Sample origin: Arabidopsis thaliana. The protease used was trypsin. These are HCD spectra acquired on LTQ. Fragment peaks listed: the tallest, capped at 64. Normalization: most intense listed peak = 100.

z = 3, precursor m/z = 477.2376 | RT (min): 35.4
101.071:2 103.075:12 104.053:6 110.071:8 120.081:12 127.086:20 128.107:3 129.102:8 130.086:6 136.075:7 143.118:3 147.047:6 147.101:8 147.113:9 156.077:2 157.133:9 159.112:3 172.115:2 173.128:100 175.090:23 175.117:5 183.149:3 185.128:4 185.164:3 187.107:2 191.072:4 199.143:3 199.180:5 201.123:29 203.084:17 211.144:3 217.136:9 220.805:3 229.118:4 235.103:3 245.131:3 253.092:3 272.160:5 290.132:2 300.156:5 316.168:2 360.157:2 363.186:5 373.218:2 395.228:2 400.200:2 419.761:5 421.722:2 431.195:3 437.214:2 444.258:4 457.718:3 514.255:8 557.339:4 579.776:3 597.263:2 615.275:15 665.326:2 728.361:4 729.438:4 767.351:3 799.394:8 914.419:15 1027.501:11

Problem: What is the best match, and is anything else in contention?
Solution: SLAMLDAIHDSEK (confidence 0.99)

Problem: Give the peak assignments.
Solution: 104.053 (Imm-M), 110.071 (Imm-H), 129.102 (y1-H2O), 130.086 (y1-NH3), 147.113 (y1), 157.133 (LA-CO internal), 173.128 (a2), 175.090 (AM-CO internal), 185.128 (LA internal), 201.123 (b2), 203.084 (AM internal), 217.136 (ML-CO internal), 229.118 (LD internal), 245.131 (ML internal), 253.092 (HD internal), 272.160 (b3), 300.156 (LDA internal), 316.168 (LAM internal), 360.157 (MLD internal), 363.186 (y3), 400.200 (y7++), 431.195 (AMLD internal), 437.214 (DAIH internal), 457.718 (y8++), 514.255 (y9++), 579.776 (y10++), 597.263 (y5-H2O), 615.275 (y5), 728.361 (y6), 799.394 (y7), 914.419 (y8), 1027.501 (y9)

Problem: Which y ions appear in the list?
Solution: y1, y3, y5, y6, y7, y8, y9 and y10.

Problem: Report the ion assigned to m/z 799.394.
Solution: m/z 799.394 represents y7, namely the last 7 residues (AIHDSEK), charge 1+.

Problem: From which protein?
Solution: L-arabinokinase (ARA1, O23461), residues 514 to 526 (shared; other genes: 3).